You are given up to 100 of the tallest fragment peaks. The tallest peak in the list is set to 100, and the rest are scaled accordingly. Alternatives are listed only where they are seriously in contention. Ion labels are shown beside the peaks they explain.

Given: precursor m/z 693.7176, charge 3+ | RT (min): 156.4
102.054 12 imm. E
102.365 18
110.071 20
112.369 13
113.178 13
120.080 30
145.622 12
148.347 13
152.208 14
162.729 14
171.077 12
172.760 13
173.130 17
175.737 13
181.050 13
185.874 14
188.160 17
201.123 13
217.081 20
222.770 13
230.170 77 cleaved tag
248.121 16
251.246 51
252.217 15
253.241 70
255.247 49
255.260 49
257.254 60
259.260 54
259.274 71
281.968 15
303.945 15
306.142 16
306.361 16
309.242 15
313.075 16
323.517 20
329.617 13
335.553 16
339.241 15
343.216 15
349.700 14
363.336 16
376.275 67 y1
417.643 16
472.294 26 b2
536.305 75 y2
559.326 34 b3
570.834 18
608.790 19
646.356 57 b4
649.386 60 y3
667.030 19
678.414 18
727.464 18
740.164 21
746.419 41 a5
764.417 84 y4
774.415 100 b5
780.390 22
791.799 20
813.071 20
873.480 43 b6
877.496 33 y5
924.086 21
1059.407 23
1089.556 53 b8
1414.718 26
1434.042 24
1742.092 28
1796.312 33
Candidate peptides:
1) [+229.1629]-LESSQVSELIDLC[+57.0215]K[+229.1629]	99%
Modifications: a TMT 6/10/11-plex tag on the N-terminus, carbamidomethylation on C13 and a TMT 6/10/11-plex tag on K14
Chemical formula: C84[13C]8H157N19[15N]2O30S
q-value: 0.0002
Protein match: Mitochondrial proton/calcium exchanger protein (MGAL_10B055056, A0A8B6GYG8)
Neutral mass: 2078.131 Da
Order taken from the database: L1-E2, S7-E8

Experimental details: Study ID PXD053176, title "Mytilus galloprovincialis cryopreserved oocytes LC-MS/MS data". Species: Mytilus galloprovincialis. Sample conditions: material: oocytes; multiplexed conditions: seawater control, DMSO 1.5 M, ethylene glycol 1.5 M, each cryoprotectant with flash freezing or monitored slow freezing; fraction: 5. The digest was prepared with trypsin. The mass spectrometer used for acquisition was LTQ Orbitrap Elite.